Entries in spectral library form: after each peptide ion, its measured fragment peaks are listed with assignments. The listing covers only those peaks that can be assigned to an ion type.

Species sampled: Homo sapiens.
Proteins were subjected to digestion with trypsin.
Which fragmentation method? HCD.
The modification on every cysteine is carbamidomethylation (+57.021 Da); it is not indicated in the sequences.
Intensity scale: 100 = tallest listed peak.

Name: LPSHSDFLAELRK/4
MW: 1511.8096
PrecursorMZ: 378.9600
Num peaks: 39
102.056 8 immonium E
110.072 29 immonium H
120.081 58 immonium F
129.102 11 y1-18
130.087 8 y1-17
147.113 17 y1
157.097 7 internal PS-28
173.092 4 internal AE-28
185.092 4 internal PS
201.087 5 internal AE
208.653 5 y3^2+
225.098 18 internal SH
264.169 8 y4-18^2+
303.214 6 y2
308.693 18 y5^2+
340.125 7 internal HSD
350.689 5 y12^4+
365.235 6 y6^2+
416.298 35 y3
427.158 6 internal SHSD
434.898 4 y11^3+
435.232 5 b4
467.250 8 y12^3+
470.271 4 internal AELR
487.194 4 internal HSDF
524.211 31 internal PSHSD
527.331 4 y4-18
539.799 4 y9^2+
540.298 5 y9^2+ isotope
545.341 46 y4
598.368 5 y5-18
608.328 8 y10^2+
616.378 100 y5
651.844 11 y11^2+
671.279 50 internal PSHSDF
729.463 15 y6
784.363 10 b7
876.533 5 y7
1078.591 8 y9
Confidence: confident

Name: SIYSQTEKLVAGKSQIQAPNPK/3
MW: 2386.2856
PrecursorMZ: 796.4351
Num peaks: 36
101.071 7 immonium Q
129.102 45 y1-18
136.075 53 immonium Y
147.112 4 y1
173.128 100 a2
186.124 8 internal GK
201.123 40 b2
216.098 5 internal SQ
226.153 5 y2-18
244.165 37 y2
251.101 7 internal YS
364.185 7 b3
438.238 5 y4-17
455.260 26 y4
526.299 7 y5
584.322 6 y11^2+
619.842 14 y12^2+
654.354 25 y6
675.369 5 y19^3+
729.730 50 y20^3+
746.905 5 b14^2+
747.406 6 b14^2+ isotope
767.422 20 y21^3+
789.962 16 y15^2+
790.746 4 precursor-17^3+
895.484 6 y8
905.009 6 y17^2+
960.513 5 y18-17^2+
969.044 7 y18^2+
982.528 30 y9
1012.562 30 y19^2+
1085.580 6 y20-17^2+
1094.087 31 y20^2+
1149.621 6 b10
1167.627 14 y11
1238.670 12 y12
Confidence: confident

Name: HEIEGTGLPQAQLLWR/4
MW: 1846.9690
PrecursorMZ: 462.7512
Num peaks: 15
101.072 28 immonium Q
102.056 49 immonium E
110.072 42 immonium H
159.092 39 immonium W
175.120 100 y1
267.110 33 b2
361.199 56 y2
380.196 25 b3
474.285 65 y3
506.292 38 y8^2+
587.369 55 y4
706.314 31 b7-18
715.425 30 y5
786.467 48 y6
819.403 63 b8-18
Confidence: confident

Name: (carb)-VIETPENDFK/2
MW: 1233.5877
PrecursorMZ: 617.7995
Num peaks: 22
86.097 100 immonium L/I
102.055 6 immonium E
115.087 27 a1
120.081 15 immonium F
129.102 13 y1-18
130.086 3 y1-17
143.082 32 b1
147.113 12 y1
215.139 6 internal IE-28
243.134 16 internal IE
256.165 26 b2
294.181 8 y2
344.183 8 internal IET
375.179 3 y6^2+
385.209 7 b3
456.173 6 internal PEND
523.253 7 y4
749.345 42 y6
850.391 26 y7
961.421 9 y8-18
979.439 26 y8
1092.511 10 y9
Confidence: confident